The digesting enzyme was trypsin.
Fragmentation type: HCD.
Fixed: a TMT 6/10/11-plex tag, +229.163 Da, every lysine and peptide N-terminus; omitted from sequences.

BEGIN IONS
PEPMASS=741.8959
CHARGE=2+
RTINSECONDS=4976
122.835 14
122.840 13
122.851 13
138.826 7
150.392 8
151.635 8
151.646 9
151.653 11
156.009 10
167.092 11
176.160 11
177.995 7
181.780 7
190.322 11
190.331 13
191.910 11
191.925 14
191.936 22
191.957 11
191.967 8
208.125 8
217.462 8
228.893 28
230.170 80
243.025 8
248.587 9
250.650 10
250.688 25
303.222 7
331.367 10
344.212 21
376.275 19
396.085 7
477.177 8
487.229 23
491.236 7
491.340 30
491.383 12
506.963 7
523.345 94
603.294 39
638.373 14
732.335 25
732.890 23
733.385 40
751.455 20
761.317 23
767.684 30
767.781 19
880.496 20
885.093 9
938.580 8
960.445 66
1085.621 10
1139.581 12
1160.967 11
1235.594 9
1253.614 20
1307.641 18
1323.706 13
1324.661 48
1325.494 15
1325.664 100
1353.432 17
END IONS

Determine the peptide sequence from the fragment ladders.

Given a precursor m/z of 741.8959 and a charge of 2+, the neutral mass equals 1481.777 Da.

y series, reading in from the C-terminus, initial value water plus a proton (19.018):
y1 376.275: +357.257 = K(+229.16)
y2 523.345: +147.070 = F
y3 638.373: +115.028 = D
y4 751.455: +113.082 = L/I
y5 880.496: +129.041 = E
y? 1139.581: +259.085 = a gap, perhaps M + Q
Delta mass, final y ion to intact peptide (MH+): 343.20 = N with the terminal +229.16

The b series goes from the N-terminus, and its starting value is a proton (1.007):
b1 344.212: +343.205 = N with the terminal +229.16
b? 603.294: +259.082 = a gap, perhaps M + Q
b? 732.335: +129.041 = E
b? 960.445: +228.110 = a gap, perhaps D + L/I, or E + V, or M + P
Whole peptide (MH+, less water) minus the last b ion: 504.33 = a gap, perhaps F + K(+229.16)

These singly charged ions give only part of the sequence: N<gap 259.082>ELDFK. L stands for leucine or isoleucine, which have the same mass.

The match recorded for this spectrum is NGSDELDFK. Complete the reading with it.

The gap of 259.082 is GSD, calculated 259.080.
Whole peptide: calculated 1481.777 Da, measured 1481.777.

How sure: 0.99
Fragment matches: 230.170 is intact tag, 344.212 is b1, 376.275 is y1, 523.345 is y2, 603.294 is b4, 638.373 is y3, 732.335 is b5, 732.890 is prec-H2O 2+, 733.385 is prec-NH3 2+, 751.455 is y4, 880.496 is y5, 960.445 is b7, 1139.581 is y8